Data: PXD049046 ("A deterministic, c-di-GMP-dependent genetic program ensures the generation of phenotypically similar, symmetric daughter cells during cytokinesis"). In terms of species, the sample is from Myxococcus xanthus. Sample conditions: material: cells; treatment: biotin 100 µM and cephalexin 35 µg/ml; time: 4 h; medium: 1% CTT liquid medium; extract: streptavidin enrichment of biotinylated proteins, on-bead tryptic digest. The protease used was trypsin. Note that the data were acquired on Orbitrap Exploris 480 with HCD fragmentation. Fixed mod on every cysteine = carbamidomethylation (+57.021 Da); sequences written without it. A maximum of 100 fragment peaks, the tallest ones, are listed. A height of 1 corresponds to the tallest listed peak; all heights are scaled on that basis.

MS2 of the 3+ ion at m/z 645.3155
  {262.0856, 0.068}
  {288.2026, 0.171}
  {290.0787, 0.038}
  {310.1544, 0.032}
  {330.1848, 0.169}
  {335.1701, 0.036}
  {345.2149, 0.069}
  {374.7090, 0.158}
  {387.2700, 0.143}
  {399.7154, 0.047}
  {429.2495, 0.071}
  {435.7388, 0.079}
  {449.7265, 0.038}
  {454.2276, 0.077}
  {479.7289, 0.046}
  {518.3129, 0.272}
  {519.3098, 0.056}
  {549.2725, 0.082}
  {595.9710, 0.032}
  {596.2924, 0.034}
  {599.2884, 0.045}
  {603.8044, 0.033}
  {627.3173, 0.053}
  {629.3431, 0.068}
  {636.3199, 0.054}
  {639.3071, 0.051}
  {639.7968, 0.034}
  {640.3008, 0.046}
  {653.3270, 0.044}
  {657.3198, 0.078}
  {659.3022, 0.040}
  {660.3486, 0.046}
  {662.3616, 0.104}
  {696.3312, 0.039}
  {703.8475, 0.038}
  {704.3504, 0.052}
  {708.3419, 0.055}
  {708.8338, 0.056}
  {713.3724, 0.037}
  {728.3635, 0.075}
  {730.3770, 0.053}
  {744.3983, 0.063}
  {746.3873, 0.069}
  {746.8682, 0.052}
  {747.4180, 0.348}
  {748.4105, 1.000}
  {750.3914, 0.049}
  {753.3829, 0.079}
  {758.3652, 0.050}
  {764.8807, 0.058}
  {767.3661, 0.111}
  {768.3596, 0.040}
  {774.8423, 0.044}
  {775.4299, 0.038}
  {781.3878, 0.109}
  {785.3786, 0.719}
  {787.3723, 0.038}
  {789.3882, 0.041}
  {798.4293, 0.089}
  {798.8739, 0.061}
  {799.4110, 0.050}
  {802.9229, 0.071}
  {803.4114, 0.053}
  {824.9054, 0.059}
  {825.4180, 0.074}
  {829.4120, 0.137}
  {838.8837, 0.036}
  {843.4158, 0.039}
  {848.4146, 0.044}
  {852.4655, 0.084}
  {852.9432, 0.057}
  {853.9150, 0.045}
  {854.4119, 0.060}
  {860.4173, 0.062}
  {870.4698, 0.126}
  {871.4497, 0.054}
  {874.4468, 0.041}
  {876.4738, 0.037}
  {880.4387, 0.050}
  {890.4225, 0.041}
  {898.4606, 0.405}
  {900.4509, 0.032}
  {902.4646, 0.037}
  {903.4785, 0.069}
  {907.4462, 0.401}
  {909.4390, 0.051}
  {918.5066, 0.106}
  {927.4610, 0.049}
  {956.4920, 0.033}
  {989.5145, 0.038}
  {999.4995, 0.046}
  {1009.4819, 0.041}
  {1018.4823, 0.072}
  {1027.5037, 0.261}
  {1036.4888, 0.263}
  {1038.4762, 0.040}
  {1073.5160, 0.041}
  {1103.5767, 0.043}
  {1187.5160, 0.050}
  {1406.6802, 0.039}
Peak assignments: int CT = 262.0856, y2 = 288.2026, int EC = 290.0787, y3 = 387.2700, b8++ = 449.7265, y7++ = 454.2276, y4 = 518.3129, y10++ = 603.8044, y5-NH3 = 629.3431, prec-H2O+++ = 639.3071, b5-NH3 = 640.3008, b5 = 657.3198, y12++ = 703.8475, y12++ isotope = 704.3504, b12++ = 708.8338, b6 = 728.3635, y6 = 747.4180, b7-H2O = 767.3661, y13++ = 768.3596, b7 = 785.3786, a8 = 870.4698, y7-NH3 = 890.4225, b8 = 898.4606, y7 = 907.4462, b9-H2O = 1009.4819, y8-H2O = 1018.4823, b9 = 1027.5037, y8 = 1036.4888, b10 = 1187.5160, y12 = 1406.6802
Top hit: EIREEAGIECTQMVLR
Confidence: 0.90
PTMs: only the fixed ones
Molecular formula: C79H136N24O28S2
Theoretical neutral mass: 1932.9397 Da
Precursor error: -7.8 ppm
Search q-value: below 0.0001
Apparently also in the isolation window: VMVVVSDTGQGIPPEHLR [z=3] - b3 = 330.1848, b4 = 429.2495, b7 = 730.3770, y6 = 748.4105